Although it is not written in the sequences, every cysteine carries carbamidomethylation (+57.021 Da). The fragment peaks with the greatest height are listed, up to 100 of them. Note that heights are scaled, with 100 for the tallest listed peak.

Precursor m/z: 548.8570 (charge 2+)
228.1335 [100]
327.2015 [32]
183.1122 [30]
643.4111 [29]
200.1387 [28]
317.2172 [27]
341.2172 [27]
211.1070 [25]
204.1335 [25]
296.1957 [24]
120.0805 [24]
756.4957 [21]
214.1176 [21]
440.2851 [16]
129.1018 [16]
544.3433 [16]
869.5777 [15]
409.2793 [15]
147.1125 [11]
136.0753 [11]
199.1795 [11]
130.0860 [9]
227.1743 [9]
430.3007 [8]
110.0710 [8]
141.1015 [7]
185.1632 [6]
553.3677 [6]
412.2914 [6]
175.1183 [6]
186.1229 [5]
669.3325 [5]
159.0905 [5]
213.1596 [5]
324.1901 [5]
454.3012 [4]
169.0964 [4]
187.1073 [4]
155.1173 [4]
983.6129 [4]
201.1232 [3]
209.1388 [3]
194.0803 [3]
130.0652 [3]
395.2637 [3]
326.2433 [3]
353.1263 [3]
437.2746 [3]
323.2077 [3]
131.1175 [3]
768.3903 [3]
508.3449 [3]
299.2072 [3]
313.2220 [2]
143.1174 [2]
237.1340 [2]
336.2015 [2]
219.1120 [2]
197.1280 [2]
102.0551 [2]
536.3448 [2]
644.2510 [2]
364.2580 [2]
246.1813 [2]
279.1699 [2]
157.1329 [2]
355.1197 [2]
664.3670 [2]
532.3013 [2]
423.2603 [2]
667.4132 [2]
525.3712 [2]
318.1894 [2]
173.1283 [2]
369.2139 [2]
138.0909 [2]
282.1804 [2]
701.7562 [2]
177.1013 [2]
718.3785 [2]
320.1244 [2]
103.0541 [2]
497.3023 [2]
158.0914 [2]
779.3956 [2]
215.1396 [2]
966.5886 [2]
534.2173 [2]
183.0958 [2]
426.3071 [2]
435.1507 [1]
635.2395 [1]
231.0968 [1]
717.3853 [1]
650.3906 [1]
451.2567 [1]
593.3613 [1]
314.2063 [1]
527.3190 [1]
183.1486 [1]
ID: LNLLVNILGK
Reliability: secure
Molecular formula: C51H93N13O13; Error: -1.9 ppm; Explained intensity: 68%; Backbone bonds with an ion: 9 of 9; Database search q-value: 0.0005; Order not shown by the fragments: none
Fragment matches: y1-H2O (129.10); y1-NH3 (130.09); y1 (147.11); int LV-CO (185.16); y2-H2O (186.12); y2-NH3 (187.11); int LL-CO (199.18); a2 (200.14); y2 (204.13); b2-NH3 (211.11); int LV (213.16); int VN (214.12); int LL (227.17); b2 (228.13); y3-H2O (299.21); a3 (313.22); y3 (317.22); b3-H2O (323.21); b3-NH3 (324.19); int LLV (326.24); int LVN (327.20); b3 (341.22); y4-H2O (412.29); a4 (426.31); y4 (430.30); b4-NH3 (437.27); int NLLV (440.29); b4 (454.30); a5 (525.37); y5-NH3 (527.32); b5-NH3 (536.34); y5 (544.34); b5 (553.37); y6 (643.41); b6-NH3 (650.39); b6 (667.41); y7 (756.50); y8 (869.58); y9-NH3 (966.59); y9 (983.61)

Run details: The digest was prepared with trypsin. MS instrument: Q Exactive | fragmentation: HCD.